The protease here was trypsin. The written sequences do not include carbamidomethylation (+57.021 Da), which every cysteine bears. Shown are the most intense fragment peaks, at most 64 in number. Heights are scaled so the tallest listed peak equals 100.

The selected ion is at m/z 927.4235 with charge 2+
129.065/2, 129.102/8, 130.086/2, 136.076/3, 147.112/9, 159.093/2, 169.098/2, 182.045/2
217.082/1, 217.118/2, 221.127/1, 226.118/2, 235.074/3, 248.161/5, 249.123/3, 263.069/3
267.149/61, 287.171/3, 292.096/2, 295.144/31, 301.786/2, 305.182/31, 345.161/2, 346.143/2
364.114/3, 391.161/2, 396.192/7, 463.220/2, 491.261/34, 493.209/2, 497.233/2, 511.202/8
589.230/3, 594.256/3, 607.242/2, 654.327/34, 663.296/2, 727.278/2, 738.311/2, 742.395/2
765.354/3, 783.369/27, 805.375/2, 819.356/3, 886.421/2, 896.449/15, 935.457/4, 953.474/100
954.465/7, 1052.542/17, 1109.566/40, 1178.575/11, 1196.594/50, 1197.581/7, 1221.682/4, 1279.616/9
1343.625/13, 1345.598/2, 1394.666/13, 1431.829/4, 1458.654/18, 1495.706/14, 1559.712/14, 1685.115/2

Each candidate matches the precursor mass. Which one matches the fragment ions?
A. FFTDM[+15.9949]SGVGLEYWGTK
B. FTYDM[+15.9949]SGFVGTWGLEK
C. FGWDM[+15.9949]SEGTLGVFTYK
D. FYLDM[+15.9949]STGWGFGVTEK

A, i.e. FFTDM[+15.9949]SGVGLEYWGTK.

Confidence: 99%
Identified fragments: 129.102 is y1-H2O | 130.086 is y1-NH3 | 136.076 is immonium Y | 147.112 is y1 | 159.093 is immonium W | 217.082 is int. TD | 221.127 is int. FT-CO | 235.074 is int. M[+15.9949]S | 248.161 is y2 | 249.123 is int. FT | 263.069 is int. DM[+15.9949] | 267.149 is a2 | 287.171 is y3-H2O | 292.096 is int. M[+15.9949]SG | 295.144 is b2 | 305.182 is y3 | 396.192 is b3 | 463.220 is int. GLEY | 491.261 is y4 | 493.209 is b4-H2O | 594.256 is b5-CH4SO | 654.327 is y5 | 727.278 is b6-H2O | 738.311 is b7-CH4SO | 765.354 is y6-H2O | 783.369 is y6 | 896.449 is y7 | 935.457 is y8-H2O | 953.474 is y8 | 1052.542 is y9 | 1109.566 is y10 | 1178.575 is y11-H2O | 1196.594 is y11 | 1343.625 is y12 | 1394.666 is y13-CH4SO | 1458.654 is y13 | 1495.706 is y14-CH4SO | 1559.712 is y14